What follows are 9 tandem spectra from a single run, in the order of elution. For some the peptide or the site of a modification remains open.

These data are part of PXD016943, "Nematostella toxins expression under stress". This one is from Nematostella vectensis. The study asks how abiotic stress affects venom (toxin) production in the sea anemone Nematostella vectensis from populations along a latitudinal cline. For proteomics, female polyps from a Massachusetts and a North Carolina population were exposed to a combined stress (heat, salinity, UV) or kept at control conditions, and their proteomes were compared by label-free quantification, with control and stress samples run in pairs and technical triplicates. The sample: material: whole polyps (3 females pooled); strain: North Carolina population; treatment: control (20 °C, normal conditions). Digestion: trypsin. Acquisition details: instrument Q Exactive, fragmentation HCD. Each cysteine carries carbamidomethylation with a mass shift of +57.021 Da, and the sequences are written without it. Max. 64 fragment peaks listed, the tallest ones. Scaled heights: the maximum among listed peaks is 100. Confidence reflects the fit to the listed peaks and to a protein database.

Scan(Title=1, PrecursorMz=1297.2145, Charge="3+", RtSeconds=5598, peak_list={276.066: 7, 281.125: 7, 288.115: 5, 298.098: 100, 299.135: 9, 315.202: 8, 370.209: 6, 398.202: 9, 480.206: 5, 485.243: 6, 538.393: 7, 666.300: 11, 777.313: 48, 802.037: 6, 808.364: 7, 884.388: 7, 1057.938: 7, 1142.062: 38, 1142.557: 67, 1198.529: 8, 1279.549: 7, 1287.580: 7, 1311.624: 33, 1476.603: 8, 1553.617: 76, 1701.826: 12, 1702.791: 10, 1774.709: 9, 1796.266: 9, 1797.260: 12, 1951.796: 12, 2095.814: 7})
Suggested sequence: HCPTGLAFNEAIGMCDYPSN[+0.9840]VPGCSGSSGSGFCHEK selected as M+1 - less likely, 35%; alternatively HCPTGLAFNEAIGMCDYPSNVPGCSGSSGSGFCHEK selected as M+2 - less likely, 20%
Either deamidation, or the instrument picked a heavier isotope.
Annotation (best match): 298.098 b2; 1553.617 y15; 777.313 y15^2; 1311.624 b12; 1951.796 y19; 666.300 b6; 1796.266 y34^2; 1774.709 b16; 1198.529 b11; 276.066 internal-CD; 1057.938 y20^2

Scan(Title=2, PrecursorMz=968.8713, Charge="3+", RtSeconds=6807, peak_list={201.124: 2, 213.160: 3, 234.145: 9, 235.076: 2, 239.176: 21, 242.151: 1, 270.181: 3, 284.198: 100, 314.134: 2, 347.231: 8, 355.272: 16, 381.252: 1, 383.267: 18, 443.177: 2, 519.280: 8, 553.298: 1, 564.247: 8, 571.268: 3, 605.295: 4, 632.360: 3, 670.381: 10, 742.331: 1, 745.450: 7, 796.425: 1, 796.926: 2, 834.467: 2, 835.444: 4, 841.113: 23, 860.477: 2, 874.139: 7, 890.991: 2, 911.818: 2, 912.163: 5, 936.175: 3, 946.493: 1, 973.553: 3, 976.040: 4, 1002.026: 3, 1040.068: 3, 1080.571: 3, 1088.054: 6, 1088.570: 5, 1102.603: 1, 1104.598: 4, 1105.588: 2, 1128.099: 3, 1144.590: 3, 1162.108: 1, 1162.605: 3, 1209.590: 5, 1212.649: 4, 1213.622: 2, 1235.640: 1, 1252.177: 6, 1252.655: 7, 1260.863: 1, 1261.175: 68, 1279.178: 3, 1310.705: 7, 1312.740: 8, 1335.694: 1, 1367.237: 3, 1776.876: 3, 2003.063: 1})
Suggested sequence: VAIVPTDEKGNPVRDPIELDLIGDISK selected as M+1 - almost certain, 99%
Modified residues: none
Source protein: Rho GDP-dissociation inhibitor 3 (NEMVEDRAFT_v1g170702, A7SHH6)
Annotation: 284.198 b3; 1261.175 y23^2; 383.267 b4; 355.272 a4; 234.145 y2; 519.280 y5; 347.231 y3; 1312.740 y12; 874.139 y24^3; 1310.705 y24^2; 1252.655 y23-NH3^2; 745.450 y7; 1252.177 y23-H2O^2; 1212.649 y22^2; 976.040 y18^2; 1104.598 y20^2; 1367.237 y25^2; 973.553 y9; 1128.099 b21-NH3^2; 1279.178 b24^2; 1040.068 y19^2; 632.360 y6; 1162.605 y21^2+i; 213.160 internal-IV; 796.926 b15^2+i; 860.477 y8; 201.124 internal-IS; 443.177 internal-PTDE; 314.134 internal-PTD; 1102.603 y10; 381.252 internal-AIVP; 796.425 b15^2; 1162.108 y21^2

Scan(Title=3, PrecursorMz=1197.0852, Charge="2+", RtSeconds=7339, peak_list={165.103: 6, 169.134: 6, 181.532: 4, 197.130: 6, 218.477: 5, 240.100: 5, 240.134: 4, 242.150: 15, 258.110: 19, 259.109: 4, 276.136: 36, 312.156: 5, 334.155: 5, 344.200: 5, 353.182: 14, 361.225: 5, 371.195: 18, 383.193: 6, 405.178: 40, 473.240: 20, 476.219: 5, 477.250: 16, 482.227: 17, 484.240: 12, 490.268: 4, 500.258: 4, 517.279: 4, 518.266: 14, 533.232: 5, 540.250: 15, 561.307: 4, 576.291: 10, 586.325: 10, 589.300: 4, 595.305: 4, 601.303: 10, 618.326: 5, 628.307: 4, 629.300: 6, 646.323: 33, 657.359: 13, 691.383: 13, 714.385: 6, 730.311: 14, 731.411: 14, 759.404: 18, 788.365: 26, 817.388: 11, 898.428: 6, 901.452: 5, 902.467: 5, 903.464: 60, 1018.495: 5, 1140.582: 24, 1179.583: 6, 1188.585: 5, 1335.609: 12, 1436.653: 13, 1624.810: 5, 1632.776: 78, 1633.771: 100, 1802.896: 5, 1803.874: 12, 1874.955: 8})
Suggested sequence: FQEIAGLPVTGEMDPDTIAQMK selected as M+2 - highly likely, 90%
Modified residues: none
Source protein: Peptidase metallopeptidase domain-containing protein (NEMVEDRAFT_v1g82725, A7RIQ1)
Annotation: 1633.771 y15+i; 1632.776 y15; 903.464 y8; 405.178 b3; 276.136 b2; 646.323 b6; 258.110 internal-QE; 759.404 b7; 371.195 internal-QEI; 477.250 y4; 242.150 internal-IAG; 518.266 b4; 353.182 internal-QEI-H2O; 731.411 a7; 1436.653 y13; 691.383 y6; 1335.609 y12; 484.240 internal-PVTGE; 629.300 b6-NH3; 169.134 internal-PV-CO; 197.130 internal-PV; 240.100 internal-QE-H2O; 1802.896 y17; 1018.495 y9; 618.326 a6; 490.268 a4; 628.307 b6-H2O; 259.109 b2-NH3; 589.300 b5; 500.258 b4-H2O; 561.307 a5

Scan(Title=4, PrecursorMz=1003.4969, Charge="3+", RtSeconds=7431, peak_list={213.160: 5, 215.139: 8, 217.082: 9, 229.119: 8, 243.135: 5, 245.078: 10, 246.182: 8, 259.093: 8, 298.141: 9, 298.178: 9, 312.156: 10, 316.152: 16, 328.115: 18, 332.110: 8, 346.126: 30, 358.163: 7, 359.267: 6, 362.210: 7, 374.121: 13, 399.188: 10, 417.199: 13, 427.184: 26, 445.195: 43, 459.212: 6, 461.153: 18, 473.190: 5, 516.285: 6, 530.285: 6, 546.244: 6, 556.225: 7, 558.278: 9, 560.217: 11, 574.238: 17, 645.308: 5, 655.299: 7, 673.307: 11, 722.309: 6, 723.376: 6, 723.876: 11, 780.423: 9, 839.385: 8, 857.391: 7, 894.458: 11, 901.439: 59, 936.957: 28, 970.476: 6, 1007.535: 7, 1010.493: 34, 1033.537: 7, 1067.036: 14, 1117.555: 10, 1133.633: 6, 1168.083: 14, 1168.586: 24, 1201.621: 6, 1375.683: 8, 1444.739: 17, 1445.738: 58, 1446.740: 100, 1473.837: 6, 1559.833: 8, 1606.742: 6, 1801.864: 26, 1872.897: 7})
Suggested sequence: LSDEEVTTLFAPVDDSSGHINYEELVK selected as M+1 - almost certain, 99%
Modified residues: none
Source protein: EF-hand domain-containing protein (NEMVEDRAFT_v1g177611, A7RGK2)
Annotation: 901.439 y16^2; 445.195 b4; 1010.493 y18^2; 936.957 y17^2; 427.184 b4-H2O; 1801.864 y16; 1168.586 y21^2+i; 461.153 internal-SDEE; 574.238 b5; 316.152 b3; 1168.083 y21^2; 1067.036 y19^2; 417.199 a4; 374.121 internal-DEE; 673.307 b6; 894.458 y7; 245.078 internal-DE; 1117.555 y20^2; 312.156 internal-PVD; 217.082 internal-DE-CO; 298.141 b3-H2O; 780.423 y6; 1375.683 y12; 332.110 internal-SDE; 259.093 internal-EE; 229.119 internal-EV; 215.139 internal-TL; 246.182 y2; 857.391 b8-H2O; 556.225 b5-H2O; 655.299 b6-H2O; 358.163 internal-EEV; 1007.535 y8; 1872.897 y17; 362.210 internal-TLF; 359.267 y3; 970.476 b9-H2O; 546.244 a5; 1201.621 y10; 459.212 internal-EEVT; 473.190 internal-DEEV; 645.308 a6; 243.135 internal-EL; 213.160 internal-LV

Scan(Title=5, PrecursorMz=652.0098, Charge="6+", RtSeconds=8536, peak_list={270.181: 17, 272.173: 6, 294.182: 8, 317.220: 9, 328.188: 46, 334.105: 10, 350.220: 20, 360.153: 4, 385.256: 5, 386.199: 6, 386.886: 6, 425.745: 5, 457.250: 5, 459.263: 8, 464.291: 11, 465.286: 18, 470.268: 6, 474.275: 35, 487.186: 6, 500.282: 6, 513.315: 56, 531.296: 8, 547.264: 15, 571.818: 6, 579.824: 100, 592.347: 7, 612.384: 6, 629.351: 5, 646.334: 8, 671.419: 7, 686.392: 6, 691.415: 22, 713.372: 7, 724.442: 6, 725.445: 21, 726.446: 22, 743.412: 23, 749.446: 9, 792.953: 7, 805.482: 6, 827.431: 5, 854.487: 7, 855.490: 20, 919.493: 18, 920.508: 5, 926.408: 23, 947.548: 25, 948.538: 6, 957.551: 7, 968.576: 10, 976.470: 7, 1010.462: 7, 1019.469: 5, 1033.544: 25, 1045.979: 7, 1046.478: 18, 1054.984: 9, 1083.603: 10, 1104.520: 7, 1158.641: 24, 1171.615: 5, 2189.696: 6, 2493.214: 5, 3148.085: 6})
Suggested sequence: IHVTFDDGDNISHDLGDVSAVIVDLVPNPTHVPIGAR selected as M+2 - highly likely, 90%
Modified residues: none
Source protein: Tudor domain-containing protein (NEMVEDRAFT_v1g248107, A7SYL7)
Annotation: 579.824 y11^2; 513.315 y5; 328.188 internal-IVD; 474.275 y9^2; 947.548 y9; 1158.641 y11; 926.408 b17^2; 743.412 y14^2; 350.220 b3; 1046.478 b20-NH3^2; 547.264 internal-PNPTH; 1054.984 b20^2; 749.446 y7; 531.296 y10^2; 646.334 internal-PNPTHV; 1104.520 b21^2; 1045.979 b20-H2O^2; 1010.462 b19-H2O^2; 792.953 y15^2; 713.372 b6; 612.384 y6; 386.886 y11^3; 1019.469 b19^2; 629.351 y12^2; 425.745 y8^2

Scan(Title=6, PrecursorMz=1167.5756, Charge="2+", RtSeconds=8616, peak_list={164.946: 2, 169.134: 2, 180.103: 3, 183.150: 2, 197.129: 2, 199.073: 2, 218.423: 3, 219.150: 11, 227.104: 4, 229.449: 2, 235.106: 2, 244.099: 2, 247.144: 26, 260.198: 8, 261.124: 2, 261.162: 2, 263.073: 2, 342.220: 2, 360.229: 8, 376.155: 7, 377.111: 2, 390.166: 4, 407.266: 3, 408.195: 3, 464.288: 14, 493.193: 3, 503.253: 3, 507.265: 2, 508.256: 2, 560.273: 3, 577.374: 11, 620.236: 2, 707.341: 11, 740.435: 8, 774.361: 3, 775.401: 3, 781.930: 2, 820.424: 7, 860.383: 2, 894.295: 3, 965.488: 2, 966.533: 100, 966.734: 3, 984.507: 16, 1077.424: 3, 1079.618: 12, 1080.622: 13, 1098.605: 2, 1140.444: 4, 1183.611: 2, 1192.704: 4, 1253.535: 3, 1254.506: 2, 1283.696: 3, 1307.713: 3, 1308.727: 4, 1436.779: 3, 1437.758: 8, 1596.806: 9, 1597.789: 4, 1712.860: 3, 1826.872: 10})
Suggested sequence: VFIM[+15.9949]DNCEDLIPEYLGFIK selected as M+2 - highly likely, 90%; alternatively VFIM[+15.9949]DN[+0.9840]CEDLIPEYLGFIK selected as M+1 - less likely, 5%
Either deamidation, or the instrument picked a heavier isotope.
Modified residues: oxidation on M4
Annotation (best match): 966.533 y8; 247.144 b2; 464.288 y4; 1080.622 y9+i; 1079.618 y9; 577.374 y5; 707.341 internal-PEYLGF; 219.150 a2; 1596.806 y13; 360.229 b3; 740.435 y6; 260.198 y2; 376.155 internal-IM[+15.9949]D; 1140.444 b9; 390.166 internal-PEY; 227.104 internal-PE; 1192.704 y10; 1436.779 y12; 407.266 y3; 408.195 internal-FIM[+15.9949]; 503.253 internal-IPEY; 560.273 internal-PEYLG; 1253.535 b10; 507.265 b4; 342.220 b3-H2O; 263.073 internal-M[+15.9949]D; 377.111 internal-M[+15.9949]DN; 261.162 internal-FI

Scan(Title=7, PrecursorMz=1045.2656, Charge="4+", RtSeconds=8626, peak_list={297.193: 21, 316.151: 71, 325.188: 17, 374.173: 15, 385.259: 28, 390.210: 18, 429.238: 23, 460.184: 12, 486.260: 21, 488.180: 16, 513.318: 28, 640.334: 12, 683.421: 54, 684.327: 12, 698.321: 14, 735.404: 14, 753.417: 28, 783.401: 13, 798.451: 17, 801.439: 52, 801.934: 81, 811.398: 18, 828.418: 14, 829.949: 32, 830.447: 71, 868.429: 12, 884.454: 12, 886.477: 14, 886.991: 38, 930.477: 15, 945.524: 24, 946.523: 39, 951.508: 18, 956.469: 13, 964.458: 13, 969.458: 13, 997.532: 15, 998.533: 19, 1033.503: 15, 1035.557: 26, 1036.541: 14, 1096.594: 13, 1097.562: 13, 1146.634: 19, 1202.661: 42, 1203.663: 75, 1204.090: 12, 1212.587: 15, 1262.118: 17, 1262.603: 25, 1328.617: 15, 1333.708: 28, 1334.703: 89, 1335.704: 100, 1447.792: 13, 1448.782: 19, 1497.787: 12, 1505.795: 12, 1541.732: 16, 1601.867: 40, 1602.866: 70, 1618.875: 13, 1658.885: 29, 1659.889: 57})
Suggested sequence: WGDEPILGSPFEVNIVETQQELDQLNELQDNHVTNR selected as M+1 - more likely than not, 80%; alternatively WGDEPILGSPFEVN[+0.9840]IVETQQELDQLNELQDNHVTNR - less likely, 5%
Either deamidation, or the instrument picked a heavier isotope.
Source protein: Calponin-homology (CH) domain-containing protein (NEMVEDRAFT_v1g240553, A7RTE6)
Annotation (best match): 390.210 y3; 811.398 b7; 1262.118 y21^2; 488.180 b4; 1541.732 b14; 1212.587 y20^2; 1328.617 b12; 1033.503 y17^2; 698.321 b6; 969.458 y16^2; 868.429 b8; 460.184 a4

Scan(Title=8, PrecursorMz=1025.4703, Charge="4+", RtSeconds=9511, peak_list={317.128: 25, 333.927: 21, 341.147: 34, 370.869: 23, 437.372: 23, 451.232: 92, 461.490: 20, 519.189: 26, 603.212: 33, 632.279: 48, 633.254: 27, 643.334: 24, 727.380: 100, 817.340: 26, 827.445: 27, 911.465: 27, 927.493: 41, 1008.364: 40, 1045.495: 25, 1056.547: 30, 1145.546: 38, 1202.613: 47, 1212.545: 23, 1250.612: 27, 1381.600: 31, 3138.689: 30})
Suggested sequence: M[+15.9949]QENIANFLNACQEEPFNCNPQDLFQTVYLFER selected as M+3 - less likely, 15%; alternatively M[+15.9949]QENIANFLN[+0.9840]ACQEEPFNCNPQDLFQTVYLFER selected as M+2 - less likely, 10%; alternatively M[+15.9949]QENIANFLNACQEEPFNCN[+0.9840]PQDLFQTVYLFER selected as M+2 - less likely, 10%; alternatively M[+15.9949]QENIANFLNACQEEPFN[+0.9840]CNPQDLFQTVYLFER selected as M+2 - less likely, 10%
Either deamidation, or the instrument picked a heavier isotope.
Annotation (best match): 727.380 y5; 451.232 y3; 632.279 b5; 1202.613 y9; 927.493 y7; 341.147 b3-CH4SO; 817.340 b7; 519.189 b4

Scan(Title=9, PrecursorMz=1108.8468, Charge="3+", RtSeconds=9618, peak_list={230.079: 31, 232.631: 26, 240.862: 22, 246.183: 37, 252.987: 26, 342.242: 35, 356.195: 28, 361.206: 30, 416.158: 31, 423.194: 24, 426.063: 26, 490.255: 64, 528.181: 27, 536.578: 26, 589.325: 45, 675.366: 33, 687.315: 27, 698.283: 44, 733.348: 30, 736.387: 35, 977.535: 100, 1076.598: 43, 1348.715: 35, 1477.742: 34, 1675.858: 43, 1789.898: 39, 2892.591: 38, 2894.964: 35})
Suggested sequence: DNWEGITDWTDAENPTEASNVLQFVEDVK selected as M+2 - more likely than not, 75%; alternatively DNWEGITDWTDAEN[+0.9840]PTEASNVLQFVEDVK selected as M+1 - less likely, 10%
Either deamidation, or the instrument picked a heavier isotope.
Source protein: Peroxisomal multifunctional enzyme type 2 (NEMVEDRAFT_v1g217427, A7STV7)
Annotation (best match): 977.535 y8; 490.255 y4; 589.325 y5; 698.283 b6-NH3; 1076.598 y9; 1675.858 y15; 1789.898 y16; 246.183 y2; 736.387 y6; 1348.715 y12; 1477.742 y13; 230.079 b2; 416.158 b3; 361.206 y3; 528.181 b4-NH3